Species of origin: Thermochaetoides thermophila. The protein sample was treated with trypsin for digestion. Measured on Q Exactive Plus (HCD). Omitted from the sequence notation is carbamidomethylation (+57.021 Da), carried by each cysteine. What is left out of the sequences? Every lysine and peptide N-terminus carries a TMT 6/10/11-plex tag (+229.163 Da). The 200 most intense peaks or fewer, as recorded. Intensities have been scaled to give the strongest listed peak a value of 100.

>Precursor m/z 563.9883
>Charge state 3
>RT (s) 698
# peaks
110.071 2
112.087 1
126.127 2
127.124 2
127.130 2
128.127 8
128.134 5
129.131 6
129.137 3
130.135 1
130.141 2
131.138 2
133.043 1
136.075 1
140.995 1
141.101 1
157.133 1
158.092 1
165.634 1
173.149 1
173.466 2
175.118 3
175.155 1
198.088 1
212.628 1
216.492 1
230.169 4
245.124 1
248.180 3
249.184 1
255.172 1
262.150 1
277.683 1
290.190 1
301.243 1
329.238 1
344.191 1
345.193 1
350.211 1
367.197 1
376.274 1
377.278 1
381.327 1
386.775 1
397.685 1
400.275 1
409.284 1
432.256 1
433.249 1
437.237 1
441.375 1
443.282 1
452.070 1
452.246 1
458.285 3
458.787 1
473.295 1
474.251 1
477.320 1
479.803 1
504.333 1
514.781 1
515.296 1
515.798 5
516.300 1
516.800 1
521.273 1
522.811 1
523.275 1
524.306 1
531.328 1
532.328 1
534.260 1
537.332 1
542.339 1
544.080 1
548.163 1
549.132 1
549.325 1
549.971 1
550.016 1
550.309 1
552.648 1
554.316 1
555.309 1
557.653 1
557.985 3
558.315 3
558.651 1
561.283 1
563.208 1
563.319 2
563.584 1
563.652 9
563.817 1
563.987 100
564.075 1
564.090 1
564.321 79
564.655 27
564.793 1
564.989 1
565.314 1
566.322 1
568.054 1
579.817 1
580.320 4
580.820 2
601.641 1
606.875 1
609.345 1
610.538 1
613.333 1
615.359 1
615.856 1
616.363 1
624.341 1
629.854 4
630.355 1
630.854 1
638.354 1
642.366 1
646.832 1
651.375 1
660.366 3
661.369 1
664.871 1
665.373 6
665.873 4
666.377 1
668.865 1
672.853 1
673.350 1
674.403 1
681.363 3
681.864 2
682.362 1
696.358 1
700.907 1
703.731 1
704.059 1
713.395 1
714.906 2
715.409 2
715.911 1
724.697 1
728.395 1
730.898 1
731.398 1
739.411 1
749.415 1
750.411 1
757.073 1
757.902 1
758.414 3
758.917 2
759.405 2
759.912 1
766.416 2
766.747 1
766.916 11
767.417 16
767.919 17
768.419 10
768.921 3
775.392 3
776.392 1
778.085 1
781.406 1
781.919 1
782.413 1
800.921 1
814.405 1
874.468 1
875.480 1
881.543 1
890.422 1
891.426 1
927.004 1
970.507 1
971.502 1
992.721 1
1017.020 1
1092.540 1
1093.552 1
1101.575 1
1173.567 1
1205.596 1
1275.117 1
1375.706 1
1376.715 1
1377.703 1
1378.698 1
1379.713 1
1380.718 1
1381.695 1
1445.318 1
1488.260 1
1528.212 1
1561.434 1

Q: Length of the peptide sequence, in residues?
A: 11 residues long.

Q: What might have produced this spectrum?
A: {"VNKDDEVAVSR": 0.99}

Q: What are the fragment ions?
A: [(175.118, "y1+"), (262.150, "y2+"), (432.256, "y4+"), (531.328, "y5+"), (660.366, "y6+"), (775.392, "y7+"), (890.422, "y8+"), (624.341, "y9++"), (681.363, "y10++"), (329.238, "b1+"), (443.282, "b2+"), (458.285, "b4++"), (515.798, "b5++"), (580.320, "b6++"), (629.854, "b7++"), (665.373, "b8++"), (714.906, "b9++"), (158.092, "y1-NH3+"), (245.124, "y2-NH3+"), (344.191, "y3-NH3+"), (672.853, "y10-NH3++"), (749.415, "b10-H2O++"), (301.243, "a1+"), (557.985, "p-H2O+++"), (563.987, "p+++"), (112.087, "immonium R-NH3"), (230.169, "intact tag"), (126.127, "reporter ion"), (127.124, "reporter ion"), (127.130, "reporter ion"), (128.127, "reporter ion"), (128.134, "reporter ion"), (129.131, "reporter ion"), (129.137, "reporter ion"), (130.135, "reporter ion"), (130.141, "reporter ion"), (131.138, "reporter ion"), (458.787, "b4++ iso1"), (516.300, "b5++ iso1"), (516.800, "b5++ iso2"), (532.328, "y5+ iso1"), (558.315, "p-H2O+++ iso1"), (558.651, "p-H2O+++ iso2"), (564.321, "p+++ iso1"), (564.655, "p+++ iso2"), (564.989, "p+++ iso3"), (580.820, "b6++ iso1"), (630.355, "b7++ iso1"), (630.854, "b7++ iso2"), (661.369, "y6+ iso1"), (665.873, "b8++ iso1"), (666.377, "b8++ iso2"), (673.350, "y10-NH3++ iso1"), (681.864, "y10++ iso1"), (682.362, "y10++ iso2"), (715.409, "b9++ iso1"), (715.911, "b9++ iso2"), (776.392, "y7+ iso1"), (891.426, "y8+ iso1")]

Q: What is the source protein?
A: Serine/threonine-protein kinase Tel1 (CTHT_0023400, G0S4S9, Chaetomium thermophilum), residues 2476 to 2486.

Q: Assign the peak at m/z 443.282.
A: The ion b2+ gives the peak at m/z 443.282; it corresponds to the first 2 residues (VN), charge 1+.